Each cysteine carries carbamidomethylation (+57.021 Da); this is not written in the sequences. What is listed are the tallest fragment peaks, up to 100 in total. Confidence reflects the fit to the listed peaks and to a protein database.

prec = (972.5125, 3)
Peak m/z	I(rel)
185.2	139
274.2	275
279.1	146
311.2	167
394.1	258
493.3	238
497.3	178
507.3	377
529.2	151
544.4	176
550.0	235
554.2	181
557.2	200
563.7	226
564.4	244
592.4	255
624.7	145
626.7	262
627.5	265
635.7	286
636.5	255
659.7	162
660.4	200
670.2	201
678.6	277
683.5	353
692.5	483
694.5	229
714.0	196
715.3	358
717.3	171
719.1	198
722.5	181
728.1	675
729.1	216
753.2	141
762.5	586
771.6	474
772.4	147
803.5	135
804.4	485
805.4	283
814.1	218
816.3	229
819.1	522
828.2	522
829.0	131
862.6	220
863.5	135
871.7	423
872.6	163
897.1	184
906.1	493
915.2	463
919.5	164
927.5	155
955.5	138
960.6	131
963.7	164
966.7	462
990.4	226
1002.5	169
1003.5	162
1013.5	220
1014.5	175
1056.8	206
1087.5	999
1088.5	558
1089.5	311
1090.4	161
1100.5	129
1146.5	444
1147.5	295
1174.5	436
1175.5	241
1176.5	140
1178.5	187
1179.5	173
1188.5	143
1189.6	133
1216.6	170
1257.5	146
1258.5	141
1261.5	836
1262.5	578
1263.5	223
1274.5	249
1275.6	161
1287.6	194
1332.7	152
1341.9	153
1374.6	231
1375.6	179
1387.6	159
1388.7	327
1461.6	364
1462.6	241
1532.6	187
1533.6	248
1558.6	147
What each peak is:
1087.5 → y10
1261.5 → y12
728.1 → b15²⁺
762.5 → b16-H2O²⁺
1262.5 → y12 iso1
1088.5 → y10 iso1
828.2 → b17²⁺
819.1 → b17-H2O²⁺
906.1 → b19-H2O²⁺
804.4 → y7
692.5 → b14²⁺
771.6 → b16²⁺
915.2 → b19²⁺
966.7 → precursor-H2O³⁺
1174.5 → y11
871.7 → b18²⁺
507.3 → b10²⁺
1461.6 → y14
683.5 → b14-H2O²⁺
805.4 → y7 iso1
592.4 → b12²⁺
1462.6 → y14 iso1
1175.5 → y11 iso1
1374.6 → y13
990.4 → y9
862.6 → b18-H2O²⁺ or y26³⁺
1013.5 → b10
1056.8 → b22²⁺
1532.6 → y15
554.2 → y5
722.5 → b7
1375.6 → y13 iso1
497.3 → b4
544.4 → y10²⁺
1014.5 → b10 iso1
717.3 → y6
311.2 → y3
919.5 → y8
963.7 → b20²⁺
1341.9 → y27²⁺
1100.5 → b23²⁺
Candidates, best first: {"K[Label:13C(6)15N(2)]PPR[Label:13C(6)15N(4)]PGAPGHLGSLASLSSPADSYNEGVK[Label:13C(6)15N(2)]": "confident"}
Molecular formula: C108[13C]18H201N29[15N]8O41; Calculated monoisotopic mass: 2914.5147 Da; Error: +0.3 ppm; Intensity explained: 55%; Cleavages seen: 17 of 28; Protein: Focal adhesion kinase 1 (PTK2, Q05397); Location: 875-903; Order taken from the database: K1-P2, P3-R4, P5-A7, P8-H10, L11-G12, S13-L14, N25-E26, G27-K29

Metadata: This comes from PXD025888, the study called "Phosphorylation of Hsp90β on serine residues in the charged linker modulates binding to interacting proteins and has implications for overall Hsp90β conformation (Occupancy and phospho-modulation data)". Species: Homo sapiens. MS instrument: Orbitrap Fusion. The fragment scans are low resolution (about ±0.5 m/z).